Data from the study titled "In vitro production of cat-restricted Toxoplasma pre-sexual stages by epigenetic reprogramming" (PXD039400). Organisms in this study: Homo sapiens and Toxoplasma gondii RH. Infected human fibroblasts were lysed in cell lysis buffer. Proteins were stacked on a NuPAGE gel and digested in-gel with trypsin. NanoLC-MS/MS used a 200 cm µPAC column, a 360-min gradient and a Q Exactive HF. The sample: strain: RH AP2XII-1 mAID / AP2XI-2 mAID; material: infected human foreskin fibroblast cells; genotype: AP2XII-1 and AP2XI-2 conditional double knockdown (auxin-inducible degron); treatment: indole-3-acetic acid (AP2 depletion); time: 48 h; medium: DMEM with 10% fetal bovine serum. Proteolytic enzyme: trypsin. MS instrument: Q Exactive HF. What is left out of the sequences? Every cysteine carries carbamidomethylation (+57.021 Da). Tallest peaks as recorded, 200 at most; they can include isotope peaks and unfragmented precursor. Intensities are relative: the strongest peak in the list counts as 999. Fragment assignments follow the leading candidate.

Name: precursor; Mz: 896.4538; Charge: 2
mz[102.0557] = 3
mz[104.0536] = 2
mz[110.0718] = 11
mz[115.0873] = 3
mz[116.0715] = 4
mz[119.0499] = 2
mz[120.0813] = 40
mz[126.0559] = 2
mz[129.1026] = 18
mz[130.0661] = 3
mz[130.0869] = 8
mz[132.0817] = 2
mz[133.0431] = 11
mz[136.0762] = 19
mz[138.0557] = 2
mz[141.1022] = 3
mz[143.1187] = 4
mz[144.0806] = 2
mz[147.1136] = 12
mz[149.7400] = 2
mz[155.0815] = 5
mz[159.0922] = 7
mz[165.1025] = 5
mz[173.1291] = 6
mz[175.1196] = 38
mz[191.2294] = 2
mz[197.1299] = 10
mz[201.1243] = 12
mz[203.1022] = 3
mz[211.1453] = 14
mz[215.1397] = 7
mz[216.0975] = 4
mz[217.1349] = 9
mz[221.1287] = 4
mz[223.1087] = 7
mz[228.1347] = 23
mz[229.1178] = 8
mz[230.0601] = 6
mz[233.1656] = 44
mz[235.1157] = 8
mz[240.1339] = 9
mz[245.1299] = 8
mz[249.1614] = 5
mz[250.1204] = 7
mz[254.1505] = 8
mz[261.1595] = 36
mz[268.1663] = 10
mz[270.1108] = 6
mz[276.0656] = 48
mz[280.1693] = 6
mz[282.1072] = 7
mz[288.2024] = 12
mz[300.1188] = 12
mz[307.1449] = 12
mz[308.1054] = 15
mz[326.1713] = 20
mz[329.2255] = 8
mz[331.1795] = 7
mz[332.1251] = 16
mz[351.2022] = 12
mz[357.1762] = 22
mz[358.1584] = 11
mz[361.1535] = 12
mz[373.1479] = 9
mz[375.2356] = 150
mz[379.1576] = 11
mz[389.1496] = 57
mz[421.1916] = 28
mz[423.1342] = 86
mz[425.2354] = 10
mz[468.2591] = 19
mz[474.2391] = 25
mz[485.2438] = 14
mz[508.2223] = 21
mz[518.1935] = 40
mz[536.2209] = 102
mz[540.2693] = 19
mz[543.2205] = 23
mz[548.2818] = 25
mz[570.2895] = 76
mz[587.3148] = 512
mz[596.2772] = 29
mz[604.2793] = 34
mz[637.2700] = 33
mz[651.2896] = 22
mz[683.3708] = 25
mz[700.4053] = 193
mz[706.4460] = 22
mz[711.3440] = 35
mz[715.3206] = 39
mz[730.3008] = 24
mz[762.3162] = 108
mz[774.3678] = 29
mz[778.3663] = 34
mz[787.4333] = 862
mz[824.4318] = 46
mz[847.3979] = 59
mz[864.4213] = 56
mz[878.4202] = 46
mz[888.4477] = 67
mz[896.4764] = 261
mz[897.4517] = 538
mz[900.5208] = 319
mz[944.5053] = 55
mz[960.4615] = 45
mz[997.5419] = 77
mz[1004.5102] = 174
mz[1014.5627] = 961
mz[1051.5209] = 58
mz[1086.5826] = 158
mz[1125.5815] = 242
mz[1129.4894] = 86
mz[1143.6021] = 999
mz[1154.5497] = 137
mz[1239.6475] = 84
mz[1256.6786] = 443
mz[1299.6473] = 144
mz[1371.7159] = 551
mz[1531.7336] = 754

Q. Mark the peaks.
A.
- imm E, 102.06
- imm F, 120.08
- imm C(cam), 133.04
- int LS-CO, 173.13
- y(1), 175.12
- int LS, 201.12
- int LP, 211.15
- int NL, 228.13
- int DL, 229.12
- a(2), 233.17
- b(2), 261.16
- int CD, 276.07
- int PDS-H2O, 282.11
- y(2), 288.20
- int PDS, 300.12
- int FC, 308.11
- int LPD, 326.17
- int LEN, 357.18
- y(3), 375.24
- int CDL, 389.15
- b(3), 421.19
- int FCD, 423.13
- a(4), 508.22
- int CDLE, 518.19
- b(4), 536.22
- y(5)-NH3, 570.29
- y(5), 587.31
- y(6)-NH3, 683.37
- y(6), 700.41
- y(7), 787.43
- y(8), 900.52
- y(9)-NH3, 997.54
- y(9), 1014.56
- y(10)-H2O, 1125.58
- y(10), 1143.60
- y(11)-NH3, 1239.65
- y(11), 1256.68
- y(12), 1371.72
- y(13), 1531.73

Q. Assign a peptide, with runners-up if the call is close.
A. IFCDLENLSLPDSLR
Confidence: near certain